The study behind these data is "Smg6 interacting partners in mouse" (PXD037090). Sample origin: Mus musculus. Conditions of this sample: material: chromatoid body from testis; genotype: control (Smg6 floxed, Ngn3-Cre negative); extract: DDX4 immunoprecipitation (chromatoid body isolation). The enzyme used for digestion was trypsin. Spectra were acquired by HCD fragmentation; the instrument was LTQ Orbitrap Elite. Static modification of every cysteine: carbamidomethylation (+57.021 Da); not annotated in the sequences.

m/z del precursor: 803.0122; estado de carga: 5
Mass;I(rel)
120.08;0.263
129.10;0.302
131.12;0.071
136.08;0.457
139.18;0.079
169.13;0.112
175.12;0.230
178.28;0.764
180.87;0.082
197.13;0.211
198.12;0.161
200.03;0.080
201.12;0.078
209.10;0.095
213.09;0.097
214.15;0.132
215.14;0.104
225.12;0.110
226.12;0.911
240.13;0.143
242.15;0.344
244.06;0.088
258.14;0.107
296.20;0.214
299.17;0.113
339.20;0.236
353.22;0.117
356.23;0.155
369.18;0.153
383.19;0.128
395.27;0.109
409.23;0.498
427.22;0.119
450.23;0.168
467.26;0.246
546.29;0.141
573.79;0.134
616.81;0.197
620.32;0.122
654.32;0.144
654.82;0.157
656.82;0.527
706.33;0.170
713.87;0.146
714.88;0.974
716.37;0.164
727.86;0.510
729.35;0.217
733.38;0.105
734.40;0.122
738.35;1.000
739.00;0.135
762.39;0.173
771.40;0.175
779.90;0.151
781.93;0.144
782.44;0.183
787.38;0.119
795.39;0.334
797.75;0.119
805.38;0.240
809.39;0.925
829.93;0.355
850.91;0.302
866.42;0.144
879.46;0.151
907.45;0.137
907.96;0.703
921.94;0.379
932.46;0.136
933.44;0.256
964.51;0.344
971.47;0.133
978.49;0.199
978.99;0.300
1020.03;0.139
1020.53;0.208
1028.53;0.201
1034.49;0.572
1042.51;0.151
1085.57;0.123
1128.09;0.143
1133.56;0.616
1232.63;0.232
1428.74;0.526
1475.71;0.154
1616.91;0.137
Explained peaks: 175.12 -> y1 +R, 409.23 -> y3 +PH, 546.29 -> y4 +H, 706.33 -> y5 +C, 805.38 -> y6 +V, 933.44 -> y7 +Q, 1034.49 -> y8 +T, 1133.56 -> y9 +V, 1232.63 -> y10 +V, 616.81 -> y10 2+, 1428.74 -> y12 +PV, 714.88 -> y12 2+, 829.93 -> y14 2+ +TE, 879.46 -> y15 2+ +V, 907.96 -> y16 2+ +G, 964.51 -> y17 2+ +L, 1028.53 -> y18 2+ +Q, 240.13 -> b3 +AAP, 762.39 -> b7, 654.32 -> b12 2+, 727.86 -> b13 2+ +F, 809.39 -> b14 2+ +Y, 921.94 -> b16 2+ +PQ, 978.49 -> b17 2+ +L, 1042.51 -> b18 2+ +Q, 1020.03 -> y18-NH3 2+, 734.40 -> a7, 169.13 -> int PV-CO, 197.13 -> int PV, 198.12 -> int PQ-CO, 201.12 -> int VT, 214.15 -> int QL-CO, 226.12 -> int PQ, 242.15 -> int QL, 258.14 -> int GVT, 296.20 -> int PVV, 299.17 -> int QLG, 339.20 -> int PQL, 427.22 -> int VTEP, 467.26 -> int PQLQ, 120.08 -> imm F, 136.08 -> imm Y, 654.82 -> b12 2+ M+1, 978.99 -> b17 2+ M+1, 1020.53 -> y18-NH3 2+ M+1
Interpretation: AAPKQEHPGLDYFYPQLQLGVTEPVVVTQVCHPHR - 0.99
Modified residues: only the fixed ones
Calculated monoisotopic mass: 4010.0261 Da
Precursor mass error: -0.4 ppm
Explained intensity: 63%
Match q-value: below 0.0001
Protein: Tudor domain-containing protein 6 (Tdrd6, P61407)
Protein's organism: Mus musculus